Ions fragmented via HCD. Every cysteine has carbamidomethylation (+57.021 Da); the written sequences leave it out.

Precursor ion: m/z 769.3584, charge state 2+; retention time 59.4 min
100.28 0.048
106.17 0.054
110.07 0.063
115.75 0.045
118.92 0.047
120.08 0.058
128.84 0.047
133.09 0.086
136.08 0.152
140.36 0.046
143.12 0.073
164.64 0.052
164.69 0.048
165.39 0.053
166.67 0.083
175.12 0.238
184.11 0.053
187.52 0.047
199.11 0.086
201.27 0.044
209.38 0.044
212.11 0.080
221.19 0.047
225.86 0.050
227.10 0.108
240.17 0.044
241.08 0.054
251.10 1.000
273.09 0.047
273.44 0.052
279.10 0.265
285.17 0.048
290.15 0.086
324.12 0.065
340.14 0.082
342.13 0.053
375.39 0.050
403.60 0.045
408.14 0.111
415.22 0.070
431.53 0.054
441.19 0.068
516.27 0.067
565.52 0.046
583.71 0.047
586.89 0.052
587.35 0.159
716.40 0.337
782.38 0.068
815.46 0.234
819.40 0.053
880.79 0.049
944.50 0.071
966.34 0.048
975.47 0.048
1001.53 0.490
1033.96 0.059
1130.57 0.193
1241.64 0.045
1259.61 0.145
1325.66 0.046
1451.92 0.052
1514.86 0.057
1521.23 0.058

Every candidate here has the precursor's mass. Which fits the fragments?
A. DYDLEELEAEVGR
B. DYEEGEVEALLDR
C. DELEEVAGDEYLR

B, peptide DYEEGEVEALLDR.

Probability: 99%
Peak assignments:
136.08: immonium Y
175.12: y1
251.10: a2
279.10: b2
290.15: y2
408.14: b3
587.35: y5
716.40: y6
815.46: y7
944.50: y8
1001.53: y9
1130.57: y10
1259.61: y11